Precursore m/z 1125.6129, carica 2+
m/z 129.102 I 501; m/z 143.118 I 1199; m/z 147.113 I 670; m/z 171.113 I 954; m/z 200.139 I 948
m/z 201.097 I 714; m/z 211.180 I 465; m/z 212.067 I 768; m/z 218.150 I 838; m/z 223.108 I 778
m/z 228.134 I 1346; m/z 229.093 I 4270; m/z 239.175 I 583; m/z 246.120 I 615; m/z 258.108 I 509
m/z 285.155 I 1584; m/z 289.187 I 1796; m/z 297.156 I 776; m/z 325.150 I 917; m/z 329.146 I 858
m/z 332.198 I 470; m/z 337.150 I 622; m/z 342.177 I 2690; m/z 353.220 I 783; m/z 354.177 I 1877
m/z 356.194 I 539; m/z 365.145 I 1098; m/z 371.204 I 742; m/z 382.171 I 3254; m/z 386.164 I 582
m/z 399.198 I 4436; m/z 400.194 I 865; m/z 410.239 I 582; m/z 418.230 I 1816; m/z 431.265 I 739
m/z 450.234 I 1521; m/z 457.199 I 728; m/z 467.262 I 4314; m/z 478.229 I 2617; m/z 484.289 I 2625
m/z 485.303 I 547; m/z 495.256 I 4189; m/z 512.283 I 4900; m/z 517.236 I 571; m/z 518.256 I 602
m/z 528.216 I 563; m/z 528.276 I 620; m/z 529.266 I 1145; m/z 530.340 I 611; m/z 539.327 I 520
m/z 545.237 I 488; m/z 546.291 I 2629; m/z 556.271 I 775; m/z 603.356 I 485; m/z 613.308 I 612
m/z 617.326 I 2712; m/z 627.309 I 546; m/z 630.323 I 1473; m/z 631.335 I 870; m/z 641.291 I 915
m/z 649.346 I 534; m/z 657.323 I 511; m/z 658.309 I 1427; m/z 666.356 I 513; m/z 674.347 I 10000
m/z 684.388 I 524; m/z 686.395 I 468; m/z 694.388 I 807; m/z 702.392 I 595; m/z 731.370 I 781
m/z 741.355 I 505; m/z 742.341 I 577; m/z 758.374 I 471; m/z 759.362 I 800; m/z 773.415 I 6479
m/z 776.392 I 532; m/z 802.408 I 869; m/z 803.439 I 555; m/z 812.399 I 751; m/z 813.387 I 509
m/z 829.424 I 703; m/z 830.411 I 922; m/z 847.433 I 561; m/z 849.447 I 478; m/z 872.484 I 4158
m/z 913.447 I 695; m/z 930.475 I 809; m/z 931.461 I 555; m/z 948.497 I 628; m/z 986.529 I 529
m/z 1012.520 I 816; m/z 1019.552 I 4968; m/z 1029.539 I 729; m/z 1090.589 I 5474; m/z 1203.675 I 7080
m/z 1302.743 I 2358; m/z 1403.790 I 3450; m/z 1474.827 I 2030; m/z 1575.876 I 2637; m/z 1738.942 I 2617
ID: GLNNIYTATVLAFVVGAQEAAK
Conf.: 0.99
PTMs: none | Molecular formula: C102H164N26O31 | Monoisotopic mass: 2249.2056 Da | Explained intensity: 71% | Cleavages seen: 20 of 21 | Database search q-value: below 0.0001 | Protein's organism: Helicobacter cinaedi | Neutral mass: 2249.211 Da
What each peak is: y1-H2O at 129.102, a2 at 143.118, y1 at 147.113, b2 at 171.113, y2-H2O at 200.139, internal-NN-CO at 201.097, y2 at 218.150, internal-LN at 228.134, internal-NN at 229.093, internal-QE at 258.108, b3 at 285.155, y3 at 289.187, internal-AQE at 329.146, internal-LAF at 332.198, internal-LNN at 342.177, internal-VGAQ at 356.194, a4 at 371.204, b4-NH3 at 382.171, b4 at 399.198, y4 at 418.230, internal-VLAF at 431.265, a5 at 484.289, b5-NH3 at 495.256, b5 at 512.283, y5-H2O at 528.276, y5-NH3 at 529.266, y5 at 546.291, y6 at 617.326, y7 at 674.347, y14(2+) at 702.392, b7-NH3 at 759.362, y8 at 773.415, b7 at 776.392, b8-H2O at 829.424, b8-NH3 at 830.411, b8 at 847.433, y9 at 872.484, b9-H2O at 930.475, y10 at 1019.552, b10-H2O at 1029.539, y11 at 1090.589, y12 at 1203.675, y13 at 1302.743, y14 at 1403.790, y15 at 1474.827, y16 at 1575.876, y17 at 1738.942

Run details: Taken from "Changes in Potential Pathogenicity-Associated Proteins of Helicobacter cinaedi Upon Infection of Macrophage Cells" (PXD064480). This sample is of Helicobacter cinaedi CCUG 18818 = ATCC BAA-847 origin. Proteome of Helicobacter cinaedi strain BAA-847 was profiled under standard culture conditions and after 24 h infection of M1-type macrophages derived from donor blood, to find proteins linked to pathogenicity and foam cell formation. Experimental condition: strain: ATCC BAA-847. Digested with trypsin. Mass spectrometer used: Q Exactive HF.